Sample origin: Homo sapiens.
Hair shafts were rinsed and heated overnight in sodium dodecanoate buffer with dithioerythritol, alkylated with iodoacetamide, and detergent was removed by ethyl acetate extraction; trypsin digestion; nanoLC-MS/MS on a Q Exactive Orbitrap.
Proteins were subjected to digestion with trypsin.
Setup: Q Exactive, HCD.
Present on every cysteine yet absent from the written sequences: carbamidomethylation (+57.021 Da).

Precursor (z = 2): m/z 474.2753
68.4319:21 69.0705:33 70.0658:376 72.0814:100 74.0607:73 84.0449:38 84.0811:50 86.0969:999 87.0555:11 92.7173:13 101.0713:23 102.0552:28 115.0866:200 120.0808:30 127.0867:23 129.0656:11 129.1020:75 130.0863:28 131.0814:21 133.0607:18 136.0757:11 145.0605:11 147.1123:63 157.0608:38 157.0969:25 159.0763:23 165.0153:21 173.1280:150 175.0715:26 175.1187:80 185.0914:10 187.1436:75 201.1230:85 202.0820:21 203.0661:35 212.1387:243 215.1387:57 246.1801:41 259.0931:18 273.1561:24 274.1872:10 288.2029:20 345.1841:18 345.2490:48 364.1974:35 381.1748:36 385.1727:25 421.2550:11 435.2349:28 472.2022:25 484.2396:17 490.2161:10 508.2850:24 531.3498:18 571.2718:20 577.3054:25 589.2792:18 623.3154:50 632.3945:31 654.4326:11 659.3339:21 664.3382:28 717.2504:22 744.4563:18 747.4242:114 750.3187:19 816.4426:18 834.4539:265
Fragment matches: y1 +K (147.1123); y2 +V (246.1801); y3 +V (345.2490); y5 +SV (531.3498); y6 +T (632.3945); y7 +D (747.4242); y8 +S (834.4539); b2 +IS (201.1230); y1-H2O (129.1020); y1-NH3 (130.0863); y8-H2O (816.4426); a2 (173.1280); internal-SD-CO (175.0715); internal-SD (203.0661); imm(V) (72.0814); imm(T) (74.0607); imm(K-NH3) (84.0811); imm(L/I) (86.0969)
Rank 1: ISDTSVVVK
Probability correct: 99%
Chemical formula: C41H74N10O15
Theoretical neutral mass: 946.5335 Da
Mass error: +2.7 ppm
Explained intensity: 53%
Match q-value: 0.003
Precursor neutral mass: 946.536 Da
Residues whose order the peaks leave open: S5-V6